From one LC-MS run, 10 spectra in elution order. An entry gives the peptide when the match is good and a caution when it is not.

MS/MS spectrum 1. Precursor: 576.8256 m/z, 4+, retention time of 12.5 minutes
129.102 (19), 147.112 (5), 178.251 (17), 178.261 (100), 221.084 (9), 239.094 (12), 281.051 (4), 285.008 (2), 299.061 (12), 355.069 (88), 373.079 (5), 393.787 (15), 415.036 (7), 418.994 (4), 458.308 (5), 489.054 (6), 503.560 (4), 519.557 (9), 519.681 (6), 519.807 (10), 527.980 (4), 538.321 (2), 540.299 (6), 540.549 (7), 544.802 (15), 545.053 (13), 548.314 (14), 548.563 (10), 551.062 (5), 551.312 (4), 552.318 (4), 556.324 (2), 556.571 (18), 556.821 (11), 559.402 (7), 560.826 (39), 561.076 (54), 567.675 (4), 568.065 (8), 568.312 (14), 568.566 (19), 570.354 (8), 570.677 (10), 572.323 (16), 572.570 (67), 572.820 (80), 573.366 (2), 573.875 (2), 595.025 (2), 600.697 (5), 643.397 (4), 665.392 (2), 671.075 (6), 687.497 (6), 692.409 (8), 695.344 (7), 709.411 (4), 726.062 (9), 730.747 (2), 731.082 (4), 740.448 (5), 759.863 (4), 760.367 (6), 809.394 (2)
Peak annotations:
ion	m/z
y1+	147.112
y4+	559.402
y5+	687.497
y6++	393.787
y7++	458.308
y11++	665.392
y14+++	567.675
y15+++	600.697
y16+++	643.397
y17+++	692.409
y17++++	519.557
y18+++	730.747
y18++++	548.314
b12++	695.344
b13++	759.863
b14++	809.394
y1-H2O+	129.102
parent-CH4SO++++	560.826
parent-H2O++++	572.323
parent-NH3++++	572.570
y17++++ 13C	519.807
y18++++ 13C	548.563
parent-CH4SO++++ 13C	561.076
parent-NH3++++ 13C	572.820
y18+++ 13C	731.082
b13++ 13C	760.367
Interpretation: NDM(ox)KVRKSSTPEEVKKRKK, firm
Modified residues: oxidation on M3
Chemical formula: C96H174N32O31S
Precursor mass error: -0.5 ppm
Backbone bonds with an ion: 11 of 18
Taxon: Homo sapiens

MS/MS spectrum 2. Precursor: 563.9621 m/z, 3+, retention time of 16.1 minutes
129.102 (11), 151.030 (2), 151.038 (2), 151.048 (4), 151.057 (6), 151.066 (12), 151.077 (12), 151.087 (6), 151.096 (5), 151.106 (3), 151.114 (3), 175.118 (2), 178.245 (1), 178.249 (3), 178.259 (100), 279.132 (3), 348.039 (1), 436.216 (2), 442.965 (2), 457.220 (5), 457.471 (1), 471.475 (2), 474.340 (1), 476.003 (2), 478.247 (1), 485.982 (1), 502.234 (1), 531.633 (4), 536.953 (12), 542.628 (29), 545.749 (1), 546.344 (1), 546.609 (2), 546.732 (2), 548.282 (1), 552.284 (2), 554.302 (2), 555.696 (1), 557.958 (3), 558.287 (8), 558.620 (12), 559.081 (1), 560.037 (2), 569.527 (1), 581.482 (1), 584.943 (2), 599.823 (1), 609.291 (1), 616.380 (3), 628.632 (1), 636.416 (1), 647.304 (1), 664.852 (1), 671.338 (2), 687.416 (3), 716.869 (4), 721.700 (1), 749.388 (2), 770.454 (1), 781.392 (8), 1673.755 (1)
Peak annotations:
ion	m/z
y1+	175.118
y5+	616.380
y6+	687.416
y12++	716.869
y12+++	478.247
y13++	781.392
b8++	502.234
y7-CH4SO+	770.454
y13-CH4SO++	749.388
parent-CH4SO+++	542.628
parent-H2O+++	557.958
parent-NH3+++	558.287
parent-NH3+++ 13C	558.620
Interpretation: KENREAQM(ox)AAKLER, good
Modified residues: oxidation on M8
Chemical formula: C68H120N24O24S
Precursor mass error: +1.0 ppm
Backbone bonds with an ion: 5 of 13
Taxon: Homo sapiens

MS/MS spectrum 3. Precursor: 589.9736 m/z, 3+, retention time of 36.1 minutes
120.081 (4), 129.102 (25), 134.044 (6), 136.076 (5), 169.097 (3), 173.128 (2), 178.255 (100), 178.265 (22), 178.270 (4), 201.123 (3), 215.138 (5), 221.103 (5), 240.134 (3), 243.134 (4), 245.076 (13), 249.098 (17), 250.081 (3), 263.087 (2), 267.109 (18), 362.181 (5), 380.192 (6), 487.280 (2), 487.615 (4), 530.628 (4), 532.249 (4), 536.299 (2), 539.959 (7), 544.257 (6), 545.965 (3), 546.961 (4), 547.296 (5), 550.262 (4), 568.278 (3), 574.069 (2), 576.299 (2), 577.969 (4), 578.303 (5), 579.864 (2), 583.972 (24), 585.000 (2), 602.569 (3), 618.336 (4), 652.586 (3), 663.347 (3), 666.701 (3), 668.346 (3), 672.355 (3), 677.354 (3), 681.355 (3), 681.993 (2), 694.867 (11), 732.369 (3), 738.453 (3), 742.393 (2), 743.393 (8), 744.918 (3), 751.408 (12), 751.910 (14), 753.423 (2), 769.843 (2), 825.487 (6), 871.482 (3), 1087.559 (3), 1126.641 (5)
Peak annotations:
ion	m/z
y1+	134.044
y2+	263.087
y5+	544.257
y6+	672.355
y7+	743.393
y8+	871.482
y10+	1087.559
y13++	694.867
y14++	751.408
y15+++	546.961
b2+	267.109
b3+	380.192
b6+	681.355
b14++	753.423
y2-H2O+	245.076
b2-H2O+	249.098
b3-H2O+	362.181
b5-H2O+	550.262
b6-H2O+	663.347
parent-H2O+++	583.972
y15+++ 13C	547.296
y14++ 13C	751.910
Interpretation: EHLSTLSEKAKPALED, firm
Modified residues: none
Chemical formula: C76H126N20O28
Precursor mass error: -3.4 ppm
Backbone bonds with an ion: 10 of 15
Taxon: Homo sapiens

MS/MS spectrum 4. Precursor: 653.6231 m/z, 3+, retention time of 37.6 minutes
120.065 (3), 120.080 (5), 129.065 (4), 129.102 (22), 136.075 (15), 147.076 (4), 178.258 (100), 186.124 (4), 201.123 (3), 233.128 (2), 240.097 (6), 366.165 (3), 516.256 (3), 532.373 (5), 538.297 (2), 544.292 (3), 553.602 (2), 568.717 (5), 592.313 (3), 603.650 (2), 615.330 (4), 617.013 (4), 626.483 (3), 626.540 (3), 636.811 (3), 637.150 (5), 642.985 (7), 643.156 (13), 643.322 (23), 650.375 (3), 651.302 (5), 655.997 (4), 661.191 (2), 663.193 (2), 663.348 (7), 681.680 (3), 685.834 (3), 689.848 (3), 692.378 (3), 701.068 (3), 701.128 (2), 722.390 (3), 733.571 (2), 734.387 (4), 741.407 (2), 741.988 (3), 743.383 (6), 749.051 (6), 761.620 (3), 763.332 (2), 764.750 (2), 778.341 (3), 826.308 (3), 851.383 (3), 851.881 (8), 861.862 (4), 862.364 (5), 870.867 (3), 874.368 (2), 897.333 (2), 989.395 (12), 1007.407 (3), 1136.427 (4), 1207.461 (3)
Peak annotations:
ion	m/z
y1+	120.065
y5+	592.313
y6+	663.348
y7+	734.387
y15++	851.383
b8+	1007.407
b15++	870.867
y2-H2O+	201.123
b2-H2O+	240.097
b7-H2O+	874.368
b8-H2O+	989.395
b9-H2O+	1136.427
b9-H2O++	568.717
b10-H2O+	1207.461
b15-H2O++	861.862
b15-NH3++	862.364
imm. Y	136.075
Interpretation: EQAERYDDM(ox)AAAMKNVT, good
Modified residues: oxidation on M9
Chemical formula: C79H127N23O31S2
Precursor mass error: -1.8 ppm
Backbone bonds with an ion: 7 of 16
Taxon: Homo sapiens

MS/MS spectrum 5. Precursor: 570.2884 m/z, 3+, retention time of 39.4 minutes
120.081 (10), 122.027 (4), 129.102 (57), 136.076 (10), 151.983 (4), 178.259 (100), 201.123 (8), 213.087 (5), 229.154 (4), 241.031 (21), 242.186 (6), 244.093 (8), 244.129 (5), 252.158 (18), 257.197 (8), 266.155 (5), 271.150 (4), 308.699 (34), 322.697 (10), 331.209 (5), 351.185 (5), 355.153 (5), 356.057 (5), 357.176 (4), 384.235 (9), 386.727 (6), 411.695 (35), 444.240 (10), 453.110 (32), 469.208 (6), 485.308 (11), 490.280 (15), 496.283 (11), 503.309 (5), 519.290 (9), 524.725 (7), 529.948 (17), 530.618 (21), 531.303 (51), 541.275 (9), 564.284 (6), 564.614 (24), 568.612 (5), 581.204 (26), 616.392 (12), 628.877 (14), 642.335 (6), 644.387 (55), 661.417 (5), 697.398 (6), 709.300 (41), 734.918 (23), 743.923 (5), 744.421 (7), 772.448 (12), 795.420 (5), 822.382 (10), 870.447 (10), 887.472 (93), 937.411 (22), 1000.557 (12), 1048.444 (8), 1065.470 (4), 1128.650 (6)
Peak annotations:
ion	m/z
y7+	822.382
y8+	937.411
y9+	1065.470
b6+	644.387
b6++	322.697
b7+	772.448
b7++	386.727
b8+	887.472
b8++	444.240
y9-NH3+	1048.444
b8-NH3+	870.447
a6+	616.392
parent-H2O+++	564.284
parent-NH3+++	564.614
imm. F	120.081
Interpretation: KRKSGSQDFPQCNTI, tentative

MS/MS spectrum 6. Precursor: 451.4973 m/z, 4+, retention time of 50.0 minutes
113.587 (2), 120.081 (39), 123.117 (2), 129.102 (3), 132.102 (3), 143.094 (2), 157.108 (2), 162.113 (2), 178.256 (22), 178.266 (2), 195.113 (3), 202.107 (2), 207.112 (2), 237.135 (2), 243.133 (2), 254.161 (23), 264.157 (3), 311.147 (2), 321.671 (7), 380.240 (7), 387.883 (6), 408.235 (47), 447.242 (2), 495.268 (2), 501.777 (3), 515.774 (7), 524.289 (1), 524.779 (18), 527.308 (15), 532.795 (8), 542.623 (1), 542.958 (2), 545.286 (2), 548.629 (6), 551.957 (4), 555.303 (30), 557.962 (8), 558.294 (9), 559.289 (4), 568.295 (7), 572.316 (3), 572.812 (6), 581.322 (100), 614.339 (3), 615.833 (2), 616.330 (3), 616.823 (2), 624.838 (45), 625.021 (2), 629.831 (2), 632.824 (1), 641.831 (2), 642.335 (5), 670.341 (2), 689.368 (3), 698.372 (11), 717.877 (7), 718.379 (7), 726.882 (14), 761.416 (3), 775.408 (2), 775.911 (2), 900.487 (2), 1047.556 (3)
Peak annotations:
ion	m/z
y1+	132.102
y7+	761.416
y9++	532.795
y10++	581.322
y10+++	387.883
y11++	624.838
y12++	698.372
y13++	726.882
y14++	775.408
b2+	254.161
b4+	408.235
b5+	555.303
b6+	642.335
b6++	321.671
b15+++	557.962
y2-H2O+	243.133
y8-NH3+	900.487
y9-NH3+	1047.556
y10-H2O++	572.316
y10-NH3++	572.812
y11-H2O++	615.833
y11-NH3++	616.330
y12-H2O++	689.368
y13-H2O++	717.877
b2-NH3+	237.135
a4+	380.240
a5+	527.308
a6+	614.339
parent-NH3++++	447.242
int(PP)	195.113
imm. F	120.081
b15+++ 13C	558.294
y13-H2O++ 13C	718.379
y14++ 13C	775.911
Interpretation: RPPGFSPFRSSRIGEI, firm
Modified residues: none
Chemical formula: C81H127N25O22
Precursor mass error: +0.7 ppm
Backbone bonds with an ion: 8 of 15
Taxon: Homo sapiens

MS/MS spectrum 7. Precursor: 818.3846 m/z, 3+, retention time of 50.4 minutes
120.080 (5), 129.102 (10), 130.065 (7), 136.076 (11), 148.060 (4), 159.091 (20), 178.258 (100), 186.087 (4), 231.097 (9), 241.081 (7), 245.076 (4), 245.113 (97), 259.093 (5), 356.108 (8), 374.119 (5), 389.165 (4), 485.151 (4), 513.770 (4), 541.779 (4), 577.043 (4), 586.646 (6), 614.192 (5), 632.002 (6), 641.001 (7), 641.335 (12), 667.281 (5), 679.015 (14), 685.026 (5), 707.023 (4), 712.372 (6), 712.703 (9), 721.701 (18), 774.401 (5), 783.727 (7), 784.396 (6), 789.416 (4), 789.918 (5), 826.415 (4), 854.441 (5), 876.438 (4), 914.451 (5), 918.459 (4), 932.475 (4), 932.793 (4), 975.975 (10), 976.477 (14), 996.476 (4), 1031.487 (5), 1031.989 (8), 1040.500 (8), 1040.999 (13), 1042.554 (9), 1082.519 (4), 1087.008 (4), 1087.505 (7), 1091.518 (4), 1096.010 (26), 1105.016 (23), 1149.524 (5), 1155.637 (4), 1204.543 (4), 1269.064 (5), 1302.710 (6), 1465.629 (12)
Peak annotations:
ion	m/z
y1+	148.060
y2+	245.113
b2+	259.093
b3+	374.119
b14++	876.438
b17++	1040.500
b18++	1105.016
b2-H2O+	241.081
b3-H2O+	356.108
b4-H2O+	485.151
b5-H2O+	614.192
b16-NH3++	996.476
b17-H2O++	1031.487
b17-NH3++	1031.989
b18-H2O++	1096.010
a2+	231.097
imm. F	120.080
b17++ 13C	1040.999
Interpretation: EEDEEFQFIKKAKEQEAEPE, good
Modified residues: none
Chemical formula: C107H161N25O41
Precursor mass error: +1.5 ppm
Backbone bonds with an ion: 6 of 19
Taxon: Homo sapiens

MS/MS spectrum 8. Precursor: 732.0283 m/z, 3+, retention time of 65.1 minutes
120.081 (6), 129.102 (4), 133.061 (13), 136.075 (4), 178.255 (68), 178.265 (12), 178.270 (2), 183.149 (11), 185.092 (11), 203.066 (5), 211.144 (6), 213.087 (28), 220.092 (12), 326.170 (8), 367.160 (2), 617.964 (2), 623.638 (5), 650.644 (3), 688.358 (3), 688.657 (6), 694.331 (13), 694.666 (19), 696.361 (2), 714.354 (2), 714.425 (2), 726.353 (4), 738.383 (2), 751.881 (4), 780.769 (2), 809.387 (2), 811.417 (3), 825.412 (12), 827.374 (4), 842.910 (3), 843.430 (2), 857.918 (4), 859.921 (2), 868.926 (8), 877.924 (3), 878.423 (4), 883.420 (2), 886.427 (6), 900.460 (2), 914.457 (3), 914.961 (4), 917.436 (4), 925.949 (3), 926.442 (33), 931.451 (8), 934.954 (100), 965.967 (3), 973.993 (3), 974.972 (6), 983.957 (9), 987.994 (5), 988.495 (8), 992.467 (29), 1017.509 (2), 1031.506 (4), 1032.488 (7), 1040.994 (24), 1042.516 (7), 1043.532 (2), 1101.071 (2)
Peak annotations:
ion	m/z
y1+	133.061
y2+	220.092
y3+	367.160
y14++	842.910
y15++	886.427
y16++	934.954
y16+++	623.638
y17++	992.467
y18++	1040.994
y18+++	694.331
b2+	211.144
b3+	326.170
b16++	914.457
b17++	987.994
b18++	1031.506
y2-NH3+	203.066
y16-H2O++	925.949
y16-NH3++	926.442
y17-NH3++	983.957
y18-NH3++	1032.488
a2+	183.149
parent-NH3+++	726.353
int(PS)	185.092
int(PD)	213.087
imm. F	120.081
imm. Y	136.075
y18+++ 13C	694.666
b16++ 13C	914.961
b17++ 13C	988.495
Interpretation: LPDPSGQWRDTRVYGVFSN, firm
Modified residues: none
Chemical formula: C98H144N28O30
Precursor mass error: +1.3 ppm
Backbone bonds with an ion: 8 of 18
Taxon: Homo sapiens

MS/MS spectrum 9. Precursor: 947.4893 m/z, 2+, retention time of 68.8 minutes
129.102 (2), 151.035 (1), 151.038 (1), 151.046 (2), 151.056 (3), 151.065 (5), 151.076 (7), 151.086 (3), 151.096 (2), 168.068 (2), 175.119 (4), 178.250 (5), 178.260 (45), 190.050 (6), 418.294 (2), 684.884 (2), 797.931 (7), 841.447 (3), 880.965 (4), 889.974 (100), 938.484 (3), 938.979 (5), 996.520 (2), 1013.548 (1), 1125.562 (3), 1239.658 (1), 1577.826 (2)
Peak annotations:
ion	m/z
y1+	175.119
y8+	1013.548
y11++	684.884
y13++	797.931
y14++	841.447
y15++	889.974
y8-NH3+	996.520
y9-NH3+	1125.562
y13-NH3+	1577.826
y15-H2O++	880.965
parent-H2O++	938.484
parent-NH3++	938.979
Interpretation: DPSPELLEFTSARYIR, good
Modified residues: none
Chemical formula: C85H132N22O27
Precursor mass error: +0.4 ppm
Backbone bonds with an ion: 6 of 15
Taxon: Homo sapiens

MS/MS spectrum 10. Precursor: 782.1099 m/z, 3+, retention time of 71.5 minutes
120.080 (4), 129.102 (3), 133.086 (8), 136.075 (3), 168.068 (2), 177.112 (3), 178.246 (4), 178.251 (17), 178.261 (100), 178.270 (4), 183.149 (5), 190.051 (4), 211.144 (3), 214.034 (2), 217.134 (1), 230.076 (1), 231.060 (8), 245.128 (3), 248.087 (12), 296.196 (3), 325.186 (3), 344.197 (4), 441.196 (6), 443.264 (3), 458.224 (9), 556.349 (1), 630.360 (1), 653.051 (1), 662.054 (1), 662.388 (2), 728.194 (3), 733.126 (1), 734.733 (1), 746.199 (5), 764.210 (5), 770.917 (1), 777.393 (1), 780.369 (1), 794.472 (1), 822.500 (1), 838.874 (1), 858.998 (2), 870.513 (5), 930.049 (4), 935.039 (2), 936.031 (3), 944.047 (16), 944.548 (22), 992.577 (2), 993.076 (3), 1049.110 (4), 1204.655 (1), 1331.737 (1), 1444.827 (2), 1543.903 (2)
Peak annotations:
ion	m/z
y2+	248.087
y4+	458.224
b2+	245.128
b3+	344.197
b4+	443.264
b5+	556.349
b13++	794.472
b14++	858.998
b16++	944.047
b17++	992.577
b18++	1049.110
y2-H2O+	230.076
y2-NH3+	231.060
y4-NH3+	441.196
b16-H2O++	935.039
a2+	217.134
int(PVV)	296.196
int(PIN)	325.186
imm. F	120.080
b16++ 13C	944.548
b17++ 13C	993.076
Interpretation: FPVVIKNKTWKFVEGLPIND, good
Modified residues: none
Chemical formula: C113H174N26O28
Precursor mass error: +3.7 ppm
Backbone bonds with an ion: 9 of 19
Taxon: Homo sapiens

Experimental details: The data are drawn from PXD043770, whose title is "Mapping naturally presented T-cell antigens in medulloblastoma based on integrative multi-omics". The origin of the sample is Homo sapiens. Immunopeptidomics atlas of medulloblastoma: HLA class I and class II peptides were immunoprecipitated from tumors of patients and sequenced by LC-MS/MS to find tumor-associated antigens, compared against a benign immunopeptidome database and integrated with transcriptomic and epigenetic data. Each tumor gives HLA class I and, for some, class II eluates, often with repeated injections. Sample conditions: material: brain tumor tissue; clinical group: medulloblastoma; extract: HLA class II immunoprecipitation (Tü39 and L243). A protease was not used on the sample before the peptides were measured. Mass spectrometer: Orbitrap Fusion Lumos. Fragmentation method: HCD.